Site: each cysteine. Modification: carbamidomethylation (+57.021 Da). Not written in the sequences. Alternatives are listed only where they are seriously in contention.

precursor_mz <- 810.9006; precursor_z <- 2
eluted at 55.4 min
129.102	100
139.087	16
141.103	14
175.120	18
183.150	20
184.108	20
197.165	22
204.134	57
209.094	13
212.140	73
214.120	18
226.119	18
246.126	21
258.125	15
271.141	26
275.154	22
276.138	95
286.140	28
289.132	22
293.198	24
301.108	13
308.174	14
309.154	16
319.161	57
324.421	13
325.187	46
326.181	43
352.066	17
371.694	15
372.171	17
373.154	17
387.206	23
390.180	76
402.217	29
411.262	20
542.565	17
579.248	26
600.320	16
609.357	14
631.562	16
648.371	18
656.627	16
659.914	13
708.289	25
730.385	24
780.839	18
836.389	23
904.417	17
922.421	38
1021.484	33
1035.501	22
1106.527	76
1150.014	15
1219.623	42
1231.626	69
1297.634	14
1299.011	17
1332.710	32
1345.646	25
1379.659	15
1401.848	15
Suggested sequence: M(+15.99)KNPIVTIEMEN(+0.98)GK
Reliability: confident, 99%
PTMs: oxidation on M1 and deamidation on N12
Calculated monoisotopic mass: 1619.7899 Da
Mass error: -2.0 ppm
Explained intensity: 49%
Backbone bonds with an ion: 8 of 13
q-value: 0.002
Matched peaks: 129.102: y1-H2O; 204.134: y2; 212.140: b2-CH4SO; 258.125: b2-H2O; 276.138: b2; 319.161: y3; 325.187: int. NPI; 326.181: b3-CH4SO; 372.171: b3-H2O; 373.154: b3-NH3; 390.180: b3; 411.262: int. PIVT; 579.248: y5; 600.320: b5; 708.289: y6; 904.417: y8-H2O; 922.421: y8; 1021.484: y9; 1231.626: y11

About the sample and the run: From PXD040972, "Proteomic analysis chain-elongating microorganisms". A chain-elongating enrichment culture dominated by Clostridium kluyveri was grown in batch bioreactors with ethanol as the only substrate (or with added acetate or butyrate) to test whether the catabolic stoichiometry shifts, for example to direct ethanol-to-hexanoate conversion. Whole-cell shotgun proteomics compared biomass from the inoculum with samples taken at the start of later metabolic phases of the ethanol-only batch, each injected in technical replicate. Sample conditions: organism: Clostridium kluyveri-dominated enrichment culture; material: cell pellet; medium: mineral medium. Enzymatic digestion was performed using trypsin. MS/MS on Q Exactive, fragmentation by HCD.